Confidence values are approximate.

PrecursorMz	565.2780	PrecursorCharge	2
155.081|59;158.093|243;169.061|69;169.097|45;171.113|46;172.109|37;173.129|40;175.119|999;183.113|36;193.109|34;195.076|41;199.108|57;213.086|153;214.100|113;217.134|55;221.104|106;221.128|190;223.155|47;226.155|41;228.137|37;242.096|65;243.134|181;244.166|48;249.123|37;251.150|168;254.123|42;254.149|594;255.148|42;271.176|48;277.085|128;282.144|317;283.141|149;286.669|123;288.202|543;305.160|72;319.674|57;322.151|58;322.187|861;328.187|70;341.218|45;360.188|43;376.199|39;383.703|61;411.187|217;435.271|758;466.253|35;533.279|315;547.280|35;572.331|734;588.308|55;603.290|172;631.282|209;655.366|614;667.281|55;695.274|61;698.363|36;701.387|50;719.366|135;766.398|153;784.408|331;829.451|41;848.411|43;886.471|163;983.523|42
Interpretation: [-17.0265]-QGIEM[+15.9949]HLFR
ID confidence: firm
Modifications: cyclisation to pyroglutamate on the N-terminus and oxidation on M5
Calculated monoisotopic mass: 1128.5386 Da
Share of listed intensity explained: 70%
Bond coverage: 7 of 8
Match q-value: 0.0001
Identified fragments: 175.119 [y1] | 322.187 [y2] | 435.271 [y3] | 572.331 [y4] | 655.366 [y5-CH4SO] | 254.149 [a3] | 784.408 [y6-CH4SO] | 282.144 [b3] | 533.279 [precursor-CH4SO^2] | 158.093 [y1-NH3] | 411.187 [b4] | 631.282 [b6-CH4SO] | 243.134 [int(IE)] | 251.150 [int(HL)] | 719.366 [y5] | 277.085 [int(EM[+15.9949])] | 286.669 [y4^2] | 305.160 [y2-NH3] | 328.187 [y5-CH4SO^2] | 169.061 [b2] | 223.155 [int(HL-CO)] | 171.113 [int(GI)] | 848.411 [y6] | 360.188 [y5^2]
Probable second peptide in the scan: FPGQLNADLR, charge 2, m/z 565.80; its peaks: 288.202 [y2] | 588.308 [y5] | 829.451 [y7] | 886.471 [y8] | 983.523 [y9]

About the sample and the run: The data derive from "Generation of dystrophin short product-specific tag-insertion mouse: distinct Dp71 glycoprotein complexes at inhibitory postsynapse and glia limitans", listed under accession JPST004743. Sample: Mus musculus. Anti-HA immunoprecipitation of Dp71 complexes from adult mouse brain tissue; LC-MS/MS on a Q Exactive. Proteins were proteolysed with trypsin. Spectra were recorded on Q Exactive using HCD fragmentation.